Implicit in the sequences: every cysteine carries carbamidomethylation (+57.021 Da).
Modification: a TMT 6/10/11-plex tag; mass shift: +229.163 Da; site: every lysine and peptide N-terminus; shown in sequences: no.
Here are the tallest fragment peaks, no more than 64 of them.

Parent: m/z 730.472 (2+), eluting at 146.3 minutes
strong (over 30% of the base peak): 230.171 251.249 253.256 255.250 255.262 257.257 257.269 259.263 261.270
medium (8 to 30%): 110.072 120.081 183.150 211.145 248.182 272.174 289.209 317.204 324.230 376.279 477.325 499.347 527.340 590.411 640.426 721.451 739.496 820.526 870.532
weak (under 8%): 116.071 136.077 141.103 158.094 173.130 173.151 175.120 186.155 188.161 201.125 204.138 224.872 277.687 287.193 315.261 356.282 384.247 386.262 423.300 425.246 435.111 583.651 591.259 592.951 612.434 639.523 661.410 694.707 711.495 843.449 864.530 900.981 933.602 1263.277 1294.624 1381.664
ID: SPIIVMITK (secure, 99%)
Modified residues: only the fixed ones
Elemental formula: C62[13C]8H124N12[15N]2O16S
Calculated monoisotopic mass: 1458.9250 Da
Explained intensity: 30%
Bonds covered: 7 of 8
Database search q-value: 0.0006
Source protein: protein-tyrosine-phosphatase (MGAL_10B090656, A0A8B6GLC4)
Protein positions: 491-499
Protein's organism: Mytilus galloprovincialis
Neutral mass: 1458.929 Da
Marked peaks:
m/z 230.171: intact tag
m/z 289.209: a1+
m/z 317.204: b1+
m/z 376.279: y1+
m/z 386.262: a2+
m/z 477.325: y2+
m/z 499.347: a3+
m/z 527.340: b3+
m/z 590.411: y3+
m/z 612.434: a4+
m/z 640.426: b4+
m/z 721.451: y4+
m/z 739.496: b5+
m/z 820.526: y5+
m/z 870.532: b6+
m/z 933.602: y6+

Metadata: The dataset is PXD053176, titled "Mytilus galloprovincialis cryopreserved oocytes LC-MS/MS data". Sample origin: Mytilus galloprovincialis. Experimental condition: material: oocytes; multiplexed conditions: seawater control, DMSO 1.5 M, ethylene glycol 1.5 M, each cryoprotectant with flash freezing or monitored slow freezing; fraction: 8. Cleavage enzyme: trypsin. The peptides were measured on LTQ Orbitrap Elite.